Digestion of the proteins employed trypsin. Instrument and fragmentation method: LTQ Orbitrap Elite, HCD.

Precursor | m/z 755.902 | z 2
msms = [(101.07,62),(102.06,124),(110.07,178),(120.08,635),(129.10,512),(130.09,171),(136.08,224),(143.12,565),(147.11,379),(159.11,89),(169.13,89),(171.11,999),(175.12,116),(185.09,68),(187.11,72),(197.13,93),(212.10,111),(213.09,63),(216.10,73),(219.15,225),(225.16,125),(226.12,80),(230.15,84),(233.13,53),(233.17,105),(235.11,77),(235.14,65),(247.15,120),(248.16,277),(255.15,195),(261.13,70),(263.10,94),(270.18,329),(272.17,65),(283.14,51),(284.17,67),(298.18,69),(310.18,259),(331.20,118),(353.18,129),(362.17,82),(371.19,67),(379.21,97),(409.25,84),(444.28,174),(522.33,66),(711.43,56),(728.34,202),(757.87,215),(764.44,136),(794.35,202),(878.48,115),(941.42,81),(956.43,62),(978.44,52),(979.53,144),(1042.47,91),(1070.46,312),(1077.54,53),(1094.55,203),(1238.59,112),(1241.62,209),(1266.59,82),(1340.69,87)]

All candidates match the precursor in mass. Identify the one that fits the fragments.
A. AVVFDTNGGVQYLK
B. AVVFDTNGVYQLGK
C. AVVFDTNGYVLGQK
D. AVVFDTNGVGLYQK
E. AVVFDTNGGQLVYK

E. A count of matched b and y ions gives 9 for A, 9 for B, 9 for C, 9 for D and 12 for E.

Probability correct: 0.99
Peak annotations: 147.11: y1, 310.18: y2, 409.25: y3, 522.33: y4, 764.44: y7, 878.48: y8, 979.53: y9, 1094.55: y10, 1241.62: y11, 1340.69: y12, 171.11: b2, 270.18: b3, 129.10: y1-H2O, 130.09: y1-NH3, 1077.54: y10-NH3, 143.12: a2, 216.10: int. TN, 219.15: int. VF-CO, 235.11: int. FD-CO, 247.15: int. VF, 263.10: int. FD, 362.17: int. VFD, 101.07: imm Q, 120.08: imm F, 136.08: imm Y